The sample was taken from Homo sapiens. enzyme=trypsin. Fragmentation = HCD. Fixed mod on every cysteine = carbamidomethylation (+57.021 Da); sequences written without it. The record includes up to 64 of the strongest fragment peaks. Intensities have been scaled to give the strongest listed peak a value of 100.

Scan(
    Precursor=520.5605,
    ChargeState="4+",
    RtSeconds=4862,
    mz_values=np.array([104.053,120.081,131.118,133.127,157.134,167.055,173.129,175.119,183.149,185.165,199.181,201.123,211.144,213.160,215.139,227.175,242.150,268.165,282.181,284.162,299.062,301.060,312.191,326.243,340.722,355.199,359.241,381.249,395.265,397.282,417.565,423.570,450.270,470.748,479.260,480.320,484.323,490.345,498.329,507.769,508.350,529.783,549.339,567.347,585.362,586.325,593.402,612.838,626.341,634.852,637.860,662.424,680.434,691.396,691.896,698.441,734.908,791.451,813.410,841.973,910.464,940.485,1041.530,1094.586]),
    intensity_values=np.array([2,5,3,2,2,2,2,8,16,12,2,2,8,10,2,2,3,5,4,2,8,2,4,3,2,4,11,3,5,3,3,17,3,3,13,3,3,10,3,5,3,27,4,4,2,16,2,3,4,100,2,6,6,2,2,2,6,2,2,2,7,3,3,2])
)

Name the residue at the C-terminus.
Arginine [R].

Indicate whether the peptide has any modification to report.
No, nothing to report.

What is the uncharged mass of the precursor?
In daltons, 2078.213, from (m/z − 1.00728) × 4.

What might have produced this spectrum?
VLLATLSIPITPERTDIAR
P(correct): 99%

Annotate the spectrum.
LS-CO internal 173.129, y1 175.119, IP-CO internal 183.149, a2 185.165, LL-CO internal 199.181, LS internal 201.123, IP internal 211.144, b2 213.160, TL internal 215.139, LL internal 227.175, PIT internal 312.191, b3 326.243, y3 359.241, b4 397.282, y11+++ 423.570, y8-NH3++ 470.748, y8++ 479.260, b5-H2O 480.320, b5 498.329, y9++ 529.783, y10++ 586.325, b6-H2O 593.402, y11-NH3++ 626.341, y11++ 634.852, b7-H2O 680.434, y12++ 691.396, y12++ M+1 691.896, b7 698.441, y13++ 734.908, y14++ 791.451, y15++ 841.973, y8-NH3 940.485, y9-NH3 1041.530

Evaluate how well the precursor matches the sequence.
The mass error is +1.4 ppm, as the calculated m/z is 520.5598.

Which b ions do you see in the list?
b2, b3, b4, b5 and b7.

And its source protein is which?
Eukaryotic translation initiation factor 3 subunit A (EIF3A, Q14152), residues 322 to 340.

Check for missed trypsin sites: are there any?
The chain stayed uncut after R14, which makes 1.